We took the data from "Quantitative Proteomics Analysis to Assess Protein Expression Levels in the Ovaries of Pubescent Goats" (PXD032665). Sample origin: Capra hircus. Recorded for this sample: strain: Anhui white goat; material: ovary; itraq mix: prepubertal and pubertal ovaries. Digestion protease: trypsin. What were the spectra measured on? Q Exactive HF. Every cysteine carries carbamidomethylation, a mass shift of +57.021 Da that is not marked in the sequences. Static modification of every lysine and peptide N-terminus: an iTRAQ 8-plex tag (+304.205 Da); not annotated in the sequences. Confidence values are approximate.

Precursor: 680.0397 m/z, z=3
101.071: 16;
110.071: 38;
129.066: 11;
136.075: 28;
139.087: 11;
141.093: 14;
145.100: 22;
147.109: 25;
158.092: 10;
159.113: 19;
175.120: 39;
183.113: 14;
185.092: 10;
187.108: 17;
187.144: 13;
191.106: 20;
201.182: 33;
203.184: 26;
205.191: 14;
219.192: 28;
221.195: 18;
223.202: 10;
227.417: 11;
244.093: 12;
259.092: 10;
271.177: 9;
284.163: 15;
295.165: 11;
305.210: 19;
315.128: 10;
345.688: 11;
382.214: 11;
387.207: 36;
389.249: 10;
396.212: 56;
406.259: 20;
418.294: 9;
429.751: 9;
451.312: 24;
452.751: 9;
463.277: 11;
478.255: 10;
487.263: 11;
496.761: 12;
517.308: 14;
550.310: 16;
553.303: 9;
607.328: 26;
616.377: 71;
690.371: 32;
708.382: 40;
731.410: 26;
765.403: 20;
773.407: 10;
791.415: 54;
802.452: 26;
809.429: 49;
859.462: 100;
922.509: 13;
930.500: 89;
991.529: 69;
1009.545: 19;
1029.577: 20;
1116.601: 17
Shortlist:
- TGSGTTLSVAGADVQTLR, 99%
Error: -1.8 ppm; Bonds covered: 16 of 17; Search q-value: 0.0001; Precursor neutral mass: 2037.097 Da; Stretches of unproven order: T16-L17
Ion assignments:
175.120: y(1)
389.249: y(3)
517.308: y(4)
616.377: y(5)
731.410: y(6)
802.452: y(7)
859.462: y(8)
930.500: y(9)
1029.577: y(10)
1116.601: y(11)
406.259: b(1)
463.277: b(2)
550.310: b(3)
607.328: b(4)
708.382: b(5)
809.429: b(6)
922.509: b(7)
1009.545: b(8)
158.092: y(1)-NH3
271.177: y(2)-NH3
690.371: b(5)-H2O
791.415: b(6)-H2O
991.529: b(8)-H2O
129.066: int AG
159.113: int SV-CO
187.108: int SV
244.093: int GAD
315.128: int AGAD
101.071: immonium Q
305.210: intact tag